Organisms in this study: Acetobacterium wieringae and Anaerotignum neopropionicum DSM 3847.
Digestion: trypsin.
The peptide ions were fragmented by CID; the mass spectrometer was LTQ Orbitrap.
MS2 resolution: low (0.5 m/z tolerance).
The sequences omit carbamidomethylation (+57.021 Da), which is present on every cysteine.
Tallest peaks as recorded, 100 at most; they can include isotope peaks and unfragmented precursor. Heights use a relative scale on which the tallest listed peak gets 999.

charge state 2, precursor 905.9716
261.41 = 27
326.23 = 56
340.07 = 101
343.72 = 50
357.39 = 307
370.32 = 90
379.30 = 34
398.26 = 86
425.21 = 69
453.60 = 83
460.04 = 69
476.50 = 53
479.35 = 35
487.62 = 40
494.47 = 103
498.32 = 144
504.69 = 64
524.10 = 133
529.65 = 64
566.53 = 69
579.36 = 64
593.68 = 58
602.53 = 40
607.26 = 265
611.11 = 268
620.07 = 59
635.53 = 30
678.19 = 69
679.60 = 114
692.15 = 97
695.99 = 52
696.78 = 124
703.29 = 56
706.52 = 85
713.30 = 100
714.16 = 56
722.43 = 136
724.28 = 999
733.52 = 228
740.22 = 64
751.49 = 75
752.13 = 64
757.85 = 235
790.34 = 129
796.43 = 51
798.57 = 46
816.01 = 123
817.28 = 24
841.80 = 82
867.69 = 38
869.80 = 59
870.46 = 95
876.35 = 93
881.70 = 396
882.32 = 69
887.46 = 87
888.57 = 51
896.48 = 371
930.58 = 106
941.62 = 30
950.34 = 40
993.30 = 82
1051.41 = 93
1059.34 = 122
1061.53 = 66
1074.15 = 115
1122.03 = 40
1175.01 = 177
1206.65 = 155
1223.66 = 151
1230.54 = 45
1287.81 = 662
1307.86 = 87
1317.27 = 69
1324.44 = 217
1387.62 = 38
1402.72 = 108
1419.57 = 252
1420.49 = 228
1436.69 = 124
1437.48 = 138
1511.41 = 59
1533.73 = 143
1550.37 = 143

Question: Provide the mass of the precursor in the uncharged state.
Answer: 1809.929 Da. Working: subtract the proton mass 1.00728 from the m/z, then multiply by 2.

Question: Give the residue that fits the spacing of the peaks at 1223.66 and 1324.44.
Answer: A residue mass of 101.05, that of threonine (T), matches the observed gap of 100.78.

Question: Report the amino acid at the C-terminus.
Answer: K, lysine.

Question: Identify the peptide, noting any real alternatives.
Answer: YFNVLDENLDTIINK (confidence 0.99)

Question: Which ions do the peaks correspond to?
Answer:
| m/z | ion |
|---|---|
| 425.21 | b3 |
| 524.10 | b4 |
| 620.07 | b5-NH3 |
| 703.29 | y6 |
| 724.28 | a6 |
| 752.13 | b6 |
| 896.48 | parent-H2O(2+) |
| 930.58 | y8 |
| 1059.34 | y9 |
| 1223.66 | b10 |
| 1287.81 | y11 |
| 1324.44 | b11 |
| 1419.57 | b12-H2O |
| 1437.48 | b12 |
| 1533.73 | b13-NH3 |

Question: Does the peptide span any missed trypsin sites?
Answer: There are none.

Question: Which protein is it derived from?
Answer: Flagellar hook-associated protein 1 (flgK, A0A5D0WP00, Acetobacterium wieringae), residues 517 to 531.